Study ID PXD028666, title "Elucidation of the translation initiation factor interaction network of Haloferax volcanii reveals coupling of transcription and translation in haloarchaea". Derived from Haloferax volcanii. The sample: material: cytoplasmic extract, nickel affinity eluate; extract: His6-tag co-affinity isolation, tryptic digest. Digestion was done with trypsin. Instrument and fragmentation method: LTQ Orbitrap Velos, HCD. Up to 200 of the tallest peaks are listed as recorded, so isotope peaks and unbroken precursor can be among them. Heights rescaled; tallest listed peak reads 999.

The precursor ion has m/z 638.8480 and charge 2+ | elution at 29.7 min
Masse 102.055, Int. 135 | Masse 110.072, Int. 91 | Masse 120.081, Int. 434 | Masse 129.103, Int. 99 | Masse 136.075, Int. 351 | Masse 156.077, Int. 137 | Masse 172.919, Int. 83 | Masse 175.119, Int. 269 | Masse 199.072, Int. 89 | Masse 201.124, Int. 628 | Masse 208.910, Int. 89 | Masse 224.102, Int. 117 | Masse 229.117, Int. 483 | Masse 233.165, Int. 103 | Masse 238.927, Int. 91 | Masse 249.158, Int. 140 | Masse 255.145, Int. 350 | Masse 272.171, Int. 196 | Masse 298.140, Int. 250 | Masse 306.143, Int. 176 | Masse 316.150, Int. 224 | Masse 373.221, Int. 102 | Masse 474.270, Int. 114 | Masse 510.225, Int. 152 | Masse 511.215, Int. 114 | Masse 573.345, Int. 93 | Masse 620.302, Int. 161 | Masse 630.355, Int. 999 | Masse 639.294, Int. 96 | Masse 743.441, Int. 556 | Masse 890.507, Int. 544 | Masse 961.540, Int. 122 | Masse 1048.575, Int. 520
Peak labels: 175.119 y1, 272.171 y2, 373.221 y3, 474.270 y4, 630.355 y6, 743.441 y7, 890.507 y8, 961.540 y9, 1048.575 y10, 229.117 b2, 316.150 b3, 255.145 y2-NH3, 298.140 b3-H2O, 201.124 a2, 306.143 internal SAF, 102.055 immonium E, 120.081 immonium F
Putative peptide: VESAFIGVTTPR
Probability correct: 0.99
Modified residues: none; Formula: C57H93N15O18; Precursor mass error: -0.7 ppm; Backbone bonds with an ion: 9 of 11; Neutral mass: 1275.681 Da